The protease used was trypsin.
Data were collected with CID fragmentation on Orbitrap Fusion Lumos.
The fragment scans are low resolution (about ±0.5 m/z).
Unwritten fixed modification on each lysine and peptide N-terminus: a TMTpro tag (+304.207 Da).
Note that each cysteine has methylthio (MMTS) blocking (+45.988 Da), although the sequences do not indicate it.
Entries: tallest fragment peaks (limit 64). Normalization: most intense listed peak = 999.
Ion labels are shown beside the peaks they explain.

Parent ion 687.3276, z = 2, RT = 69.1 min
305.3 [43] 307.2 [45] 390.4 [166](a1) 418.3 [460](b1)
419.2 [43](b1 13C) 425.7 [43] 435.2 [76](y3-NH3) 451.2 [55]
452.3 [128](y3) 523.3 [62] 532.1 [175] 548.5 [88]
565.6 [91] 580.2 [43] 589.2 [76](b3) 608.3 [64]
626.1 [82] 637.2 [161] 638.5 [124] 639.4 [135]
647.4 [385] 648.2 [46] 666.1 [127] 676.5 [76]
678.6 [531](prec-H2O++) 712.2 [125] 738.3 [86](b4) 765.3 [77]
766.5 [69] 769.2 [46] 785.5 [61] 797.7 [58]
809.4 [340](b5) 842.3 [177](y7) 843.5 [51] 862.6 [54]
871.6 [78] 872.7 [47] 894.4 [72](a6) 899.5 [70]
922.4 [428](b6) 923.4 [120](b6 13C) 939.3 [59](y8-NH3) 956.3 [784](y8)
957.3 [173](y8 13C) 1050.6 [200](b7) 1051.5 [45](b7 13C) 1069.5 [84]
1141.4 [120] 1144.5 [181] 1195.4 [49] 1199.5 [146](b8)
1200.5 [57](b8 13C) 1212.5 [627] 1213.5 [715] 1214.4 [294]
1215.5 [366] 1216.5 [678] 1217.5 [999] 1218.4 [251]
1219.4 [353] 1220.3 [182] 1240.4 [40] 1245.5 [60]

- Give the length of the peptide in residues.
  Length: 9 residues.

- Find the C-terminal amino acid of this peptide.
  Arginine (R).

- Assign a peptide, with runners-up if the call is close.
  1. INGCAIQCR (confidence 99%)

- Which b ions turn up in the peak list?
  b1, b3, b4, b5, b6, b7 and b8.

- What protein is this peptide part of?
  Pyruvate carboxylase, mitochondrial (PC, P11498), residues 369 to 377.

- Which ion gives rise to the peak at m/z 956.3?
  m/z 956.3 represents y8, namely the last 8 residues (NGCAIQCR), charge 1+.